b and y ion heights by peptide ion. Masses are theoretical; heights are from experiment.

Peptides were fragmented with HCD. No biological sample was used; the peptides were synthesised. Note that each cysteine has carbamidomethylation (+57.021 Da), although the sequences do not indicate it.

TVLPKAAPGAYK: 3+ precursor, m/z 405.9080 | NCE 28
147.113	100	y1
201.123	365	b2
268.147	194	y5(2+)
310.176	85	y2
314.207	33	b3
381.213	27	y3
403.232	193	y8(2+)
438.235	111	y4
451.758	999	y9(2+)
508.300	424	y10(2+)
535.287	420	y5
557.835	35	y11(2+)
606.325	147	y6
610.392	23	b6
677.362	512	y7
681.429	41	b7
805.457	249	y8
902.509	108	y9

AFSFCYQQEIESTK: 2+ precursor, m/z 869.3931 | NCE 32
147.113	197	y1
219.113	936	b2
248.160	236	y2
306.145	659	b3
335.193	679	y3
453.213	35	b4
464.235	727	y4
563.275	16	y9(2+)
577.319	565	y5
613.244	43	b5
643.290	128	y10(2+)
706.362	448	y6
716.824	46	y11(2+)
776.307	12	b6
834.420	559	y7
904.366	28	b7
962.479	578	y8
1032.424	19	b8
1125.542	999	y9
1161.467	36	b9
1285.573	826	y10
1432.641	211	y11
1519.673	294	y12

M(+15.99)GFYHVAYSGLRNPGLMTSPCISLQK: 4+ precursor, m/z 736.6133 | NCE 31
147.113	179	y1
205.064	45	b2
275.171	81	y2
326.631	32	b5(2+)
352.133	113	b3
374.705	20	y6(2+)
376.165	45	b6(2+)
388.255	63	y3
411.684	50	b7(2+)
423.231	892	y7(2+)
466.747	129	y8(2+)
475.287	228	y4
504.907	21	b13(3+)
515.196	18	b4
556.265	160	b15(3+)
588.372	135	y5
652.255	123	b5
671.322	42	b18(3+)
699.835	31	b12(2+)
731.710	26	y20(3+)
748.402	209	y6
751.323	87	b6
756.856	155	b13(2+)
805.383	42	b14(2+)
822.360	73	b7
833.893	594	b15(2+)
845.455	999	y7
851.442	35	y15(2+)
890.427	851	b24(3+)
890.435	851	b16(2+)
932.487	281	y8
955.956	221	b17(2+)
1006.479	60	b18(2+)
1033.535	177	y9
1164.575	50	y10

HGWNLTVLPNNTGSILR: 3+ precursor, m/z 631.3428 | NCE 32
175.119	76	y1
195.088	25	b2
288.203	35	y2
304.651	22	b5(2+)
355.174	56	b6(2+)
381.167	38	b3
401.287	20	y3
404.709	8	b7(2+)
437.741	5	y8(2+)
486.267	400	y9(2+)
488.319	37	y4
495.210	146	b4
542.809	59	y10(2+)
545.341	250	y5
608.294	162	b5
646.388	146	y6
709.342	180	b6
746.371	10	b14(2+)
760.431	221	y7
808.410	412	b7
859.455	8	b16(2+)
874.474	233	y8
921.494	172	b8
971.527	999	y9
1084.611	63	y10
1132.590	6	b10
1183.679	19	y11

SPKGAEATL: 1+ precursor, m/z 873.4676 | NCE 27
313.187	492	b3
441.246	406	b5
570.288	760	b6
641.325	999	b7
689.383	640	y7
742.373	710	b8

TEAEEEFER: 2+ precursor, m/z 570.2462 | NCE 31
175.119	129	y1
231.098	672	b2
302.135	130	b3
304.162	48	y2
431.177	29	b4
451.230	117	y3
455.201	10	y7(2+)
560.220	14	b5
580.273	162	y4
709.315	304	y5
838.358	291	y6
909.395	999	y7
1038.438	43	y8

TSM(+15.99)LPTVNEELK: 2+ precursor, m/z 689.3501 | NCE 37
147.113	105	y1
189.087	71	b2
260.197	140	y2
336.122	451	b3
389.239	67	y3
449.206	34	b4
465.251	85	y8(2+)
518.282	112	y4
521.793	6	y9(2+)
546.259	4	b5
632.325	248	y5
731.393	130	y6
832.441	145	y7
929.494	999	y8
1042.578	122	y9
1189.613	7	y10

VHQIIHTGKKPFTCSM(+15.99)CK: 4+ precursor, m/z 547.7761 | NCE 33
147.113	249	y1
237.135	999	b2
296.168	74	b8(3+)
307.143	139	y2
364.714	199	b6(2+)
365.193	277	b3
454.179	51	y3
478.277	251	b4
487.561	104	y12(3+)
496.621	37	b13(3+)
523.709	245	y8(2+)
533.248	146	y13(3+)
541.211	135	y4
549.964	58	b14(3+)
571.843	39	b10(2+)
578.975	41	b15(3+)
587.756	50	y9(2+)
591.361	191	b5
608.637	57	y15(3+)
651.323	350	y16(3+)
680.315	235	y11(2+)
697.010	329	y17(3+)
701.242	210	y5
730.838	497	y12(2+)
799.368	269	y13(2+)
802.289	266	y6
855.910	87	y14(2+)
1046.410	469	y8
1174.505	53	y9

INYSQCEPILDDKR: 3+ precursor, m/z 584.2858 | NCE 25
152.111	10	y2(2+)
175.119	29	y1
228.134	391	b2
303.214	143	y2
323.680	26	y5(2+)
391.198	60	b3
418.241	44	y3
428.748	123	y7(2+)
478.230	17	b4
493.269	16	y8(2+)
533.268	87	y4
573.285	157	y9(2+)
606.288	22	b5
637.314	157	y10(2+)
646.352	166	y5
680.830	542	y11(2+)
759.436	33	y6
762.362	999	y12(2+)
766.319	17	b6
819.383	619	y13(2+)
856.489	348	y7
895.361	40	b7
985.531	48	y8
1145.562	57	y9
1273.620	10	y10

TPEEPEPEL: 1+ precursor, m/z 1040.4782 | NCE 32
199.108	210	b2
261.145	69	y2
328.150	196	b3
358.197	999	y3
457.193	351	b4
487.240	40	y4
554.246	71	b5
584.293	258	y5
683.288	266	b6
909.384	29	b8
939.431	29	y8

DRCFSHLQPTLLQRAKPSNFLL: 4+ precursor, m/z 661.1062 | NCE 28
132.102	104	y1
245.186	226	y2
402.166	457	b6(2+)
458.708	352	b7(2+)
522.738	999	b8(2+)
584.970	76	b14(3+)
608.649	70	b15(3+)
651.348	142	b16(3+)
666.266	88	b5
678.330	103	b11(2+)
690.382	57	y6
712.709	96	b18(3+)
750.724	167	b19(3+)
799.475	583	y14(2+)
799.746	276	b20(3+)
803.325	171	b6
837.441	61	b21(3+)
863.504	133	y15(2+)
912.470	31	b15(2+)
916.409	76	b7
920.046	53	y16(2+)
1044.468	53	b8